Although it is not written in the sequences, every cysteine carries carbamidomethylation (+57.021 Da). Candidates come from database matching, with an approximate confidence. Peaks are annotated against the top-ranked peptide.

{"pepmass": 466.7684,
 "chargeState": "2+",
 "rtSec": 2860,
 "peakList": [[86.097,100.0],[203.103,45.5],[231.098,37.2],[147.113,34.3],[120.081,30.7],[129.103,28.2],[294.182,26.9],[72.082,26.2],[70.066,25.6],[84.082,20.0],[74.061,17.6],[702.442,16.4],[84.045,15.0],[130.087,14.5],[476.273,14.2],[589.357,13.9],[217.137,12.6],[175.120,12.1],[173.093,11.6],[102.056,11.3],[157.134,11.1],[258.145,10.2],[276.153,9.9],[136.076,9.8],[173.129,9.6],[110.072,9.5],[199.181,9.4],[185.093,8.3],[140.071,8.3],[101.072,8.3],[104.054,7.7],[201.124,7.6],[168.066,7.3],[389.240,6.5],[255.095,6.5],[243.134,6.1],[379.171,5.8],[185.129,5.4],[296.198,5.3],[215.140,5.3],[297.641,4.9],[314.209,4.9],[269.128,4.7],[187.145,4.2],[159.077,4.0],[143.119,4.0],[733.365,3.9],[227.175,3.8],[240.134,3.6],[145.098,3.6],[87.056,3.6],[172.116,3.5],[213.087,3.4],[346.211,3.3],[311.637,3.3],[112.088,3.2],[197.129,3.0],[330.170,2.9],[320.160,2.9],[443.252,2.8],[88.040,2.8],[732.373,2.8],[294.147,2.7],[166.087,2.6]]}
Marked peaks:
147.113 → y1+
276.153 → y2+
389.240 → y3+
476.273 → y4+
589.357 → y5+
702.442 → y6+
231.098 → b2+
129.103 → y1-H2O+
130.087 → y1-NH3+
258.145 → y2-H2O+
213.087 → b2-H2O+
74.061 → a1+
203.103 → a2+
173.129 → internal LS-CO
199.181 → internal IL-CO
201.124 → internal LS
215.140 → internal EI-CO
227.175 → internal IL
243.134 → internal EI
296.198 → internal ILS-H2O
314.209 → internal ILS
330.170 → internal SLE
443.252 → internal EILS
84.045 → immonium E-H2O
84.082 → immonium K-NH3
86.097 → immonium L/I
102.056 → immonium E
Candidates:
1. TEILSLEK: 0.99
Modified residues: none | Chemical formula: C41H73N9O15 | Share of listed intensity explained: 60% | Backbone bonds with an ion: 6 of 7 | Protein: NIF3-like protein 1 (NIF3L1, Q9GZT8)

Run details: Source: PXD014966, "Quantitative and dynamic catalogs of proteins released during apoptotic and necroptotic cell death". Sample source (organism): Homo sapiens. Sample details: time: 1 h; method: label-free. Digestion protease: trypsin. The spectra were recorded with HCD fragmentation.